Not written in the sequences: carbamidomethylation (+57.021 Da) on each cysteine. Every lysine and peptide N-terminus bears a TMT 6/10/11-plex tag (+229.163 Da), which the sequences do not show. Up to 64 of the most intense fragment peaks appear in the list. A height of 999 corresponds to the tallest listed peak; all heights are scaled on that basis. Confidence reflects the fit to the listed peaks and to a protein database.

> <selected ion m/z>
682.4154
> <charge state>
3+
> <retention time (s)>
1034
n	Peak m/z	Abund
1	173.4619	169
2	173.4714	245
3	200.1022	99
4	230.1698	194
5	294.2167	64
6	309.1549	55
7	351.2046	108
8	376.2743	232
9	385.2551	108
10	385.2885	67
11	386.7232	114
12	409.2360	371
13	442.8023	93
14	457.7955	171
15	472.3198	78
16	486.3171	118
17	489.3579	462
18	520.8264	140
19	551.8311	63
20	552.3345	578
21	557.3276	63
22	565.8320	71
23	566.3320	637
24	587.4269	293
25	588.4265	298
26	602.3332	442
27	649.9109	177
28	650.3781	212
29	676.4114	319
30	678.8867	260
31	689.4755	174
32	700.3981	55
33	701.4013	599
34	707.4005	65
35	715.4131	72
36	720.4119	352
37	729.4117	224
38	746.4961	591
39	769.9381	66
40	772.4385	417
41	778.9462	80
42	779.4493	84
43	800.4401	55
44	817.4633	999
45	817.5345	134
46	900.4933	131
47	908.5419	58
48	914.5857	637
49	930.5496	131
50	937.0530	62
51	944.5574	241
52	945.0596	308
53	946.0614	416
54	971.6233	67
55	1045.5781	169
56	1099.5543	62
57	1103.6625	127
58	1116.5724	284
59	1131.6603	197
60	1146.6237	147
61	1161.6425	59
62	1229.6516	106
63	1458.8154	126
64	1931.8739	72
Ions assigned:
- y1, 376.27
- y2, 489.36
- y3, 588.43
- y4, 689.48
- y5, 746.50
- y6, 817.53
- y7, 914.59
- y7++, 457.80
- y9, 1161.64
- y12, 1458.82
- b1, 587.43
- b1++, 294.22
- b4++, 442.80
- b5, 971.62
- b5++, 486.32
- b6, 1131.66
- b6++, 566.33
- b8++, 650.38
- b9++, 678.89
- b10++, 729.41
- b11++, 778.95
- b6-H2O++, 557.33
- b10-H2O++, 720.41
- b11-H2O++, 769.94
- a6, 1103.66
- precursor-H2O+++, 676.41
- whole tag, 230.17
- b11++ 13C, 779.45
Call: KPLSSCPAGTVLK
Certainty: firm
Also possible: -
Elemental formula: C83[13C]12H164N19[15N]3O24S
Precursor mass error: -3.9 ppm
Protein's organism: Chaetomium thermophilum
Order not shown by the fragments: P2-S4
Probably mixed in: AATEVAQTDLPPTHPIR (3+), giving y3 385.26, b4 602.33, b5 701.40, b6 772.44, y7 817.46, b7 900.49, y8 930.55, y9 1045.58, b9 1116.57, y10 1146.62, b10 1229.65

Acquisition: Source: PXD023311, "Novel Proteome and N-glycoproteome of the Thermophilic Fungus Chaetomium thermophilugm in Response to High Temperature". The sample under study is from Thermochaetoides thermophila. Sample conditions: strain: CGMCC 3.17990; material: mycelium; medium: CCM medium; time: 3 days growth; temperature: 30, 50 and 55 °C mixed in one TMT set; fraction: 13. Proteolysis was carried out with trypsin. How were the spectra acquired? On Q Exactive Plus, using HCD.